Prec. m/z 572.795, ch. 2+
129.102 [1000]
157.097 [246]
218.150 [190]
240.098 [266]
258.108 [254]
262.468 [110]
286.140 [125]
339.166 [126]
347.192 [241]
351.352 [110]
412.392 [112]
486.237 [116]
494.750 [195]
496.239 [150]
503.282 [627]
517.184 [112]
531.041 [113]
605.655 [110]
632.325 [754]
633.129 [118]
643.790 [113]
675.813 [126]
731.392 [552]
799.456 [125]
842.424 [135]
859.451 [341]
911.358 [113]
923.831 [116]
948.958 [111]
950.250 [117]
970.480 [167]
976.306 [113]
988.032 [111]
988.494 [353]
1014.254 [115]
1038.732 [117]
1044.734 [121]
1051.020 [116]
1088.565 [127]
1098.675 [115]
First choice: GVEQVEGVEAK
Estimated probability: 99%
Modified residues: none; Monoisotopic mass: 1143.5772 Da; Explained intensity: 68%; Backbone bonds with an ion: 7 of 10; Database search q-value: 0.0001
Fragment ions: a2 129.102, b2 157.097, y2 218.150, internal EQ-18 240.098, internal EQ 258.108, b3 286.140, y3 347.192, y9-17^2 486.237, y9^2 494.750, b5-17 496.239, y5 503.282, y6 632.325, y7 731.392, y8-17 842.424, y8 859.451, y9-18 970.480, y9 988.494

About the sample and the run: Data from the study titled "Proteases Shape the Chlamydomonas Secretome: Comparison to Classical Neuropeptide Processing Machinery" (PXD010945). Sampled organism(s): Chlamydomonas reinhardtii. Recorded for this sample: material: soluble secretome of mating gametes; extract: SDS-PAGE gel slice, tryptic digest. Digest: trypsin. Data were collected on Orbitrap Fusion.